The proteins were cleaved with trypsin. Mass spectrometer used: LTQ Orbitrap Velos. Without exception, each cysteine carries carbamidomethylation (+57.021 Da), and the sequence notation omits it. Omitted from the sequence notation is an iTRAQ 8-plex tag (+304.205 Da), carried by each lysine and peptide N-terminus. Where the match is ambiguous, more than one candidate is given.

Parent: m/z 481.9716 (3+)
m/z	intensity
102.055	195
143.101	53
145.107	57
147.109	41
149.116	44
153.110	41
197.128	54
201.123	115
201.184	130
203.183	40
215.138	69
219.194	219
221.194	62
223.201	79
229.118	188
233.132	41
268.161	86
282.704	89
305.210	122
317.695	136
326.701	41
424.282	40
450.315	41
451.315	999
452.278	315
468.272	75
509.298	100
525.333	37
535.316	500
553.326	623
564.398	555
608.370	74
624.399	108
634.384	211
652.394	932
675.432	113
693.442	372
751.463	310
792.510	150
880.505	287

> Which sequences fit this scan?
FTVVELK
Probability correct: 99%

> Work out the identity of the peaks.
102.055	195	immonium E
143.101	53	none
145.107	57	none
147.109	41	none
149.116	44	none
153.110	41	none
197.128	54	none
201.123	115	internal TV
201.184	130	none
203.183	40	none
215.138	69	none
219.194	219	none
221.194	62	none
223.201	79	none
229.118	188	internal VE
233.132	41	none
268.161	86	none
282.704	89	y2 2+
305.210	122	whole tag
317.695	136	none
326.701	41	none
424.282	40	a1
450.315	41	none
451.315	999	y1
452.278	315	b1
468.272	75	none
509.298	100	none
525.333	37	a2
535.316	500	b2-H2O
553.326	623	b2
564.398	555	y2
608.370	74	none
624.399	108	a3
634.384	211	b3-H2O
652.394	932	b3
675.432	113	y3-H2O
693.442	372	y3
751.463	310	b4
792.510	150	y4
880.505	287	b5

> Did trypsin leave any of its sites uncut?
Zero missed sites.

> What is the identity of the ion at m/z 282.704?
The peak at m/z 282.704 is assigned to y2 2+, which represents the last 2 residues (LK), charge 2+.

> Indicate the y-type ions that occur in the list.
y1, y2, y3 and y4.

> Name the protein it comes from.
Molybdate-anion transporter (PHATRDRAFT_42677, B7FP54), residues 75 to 81.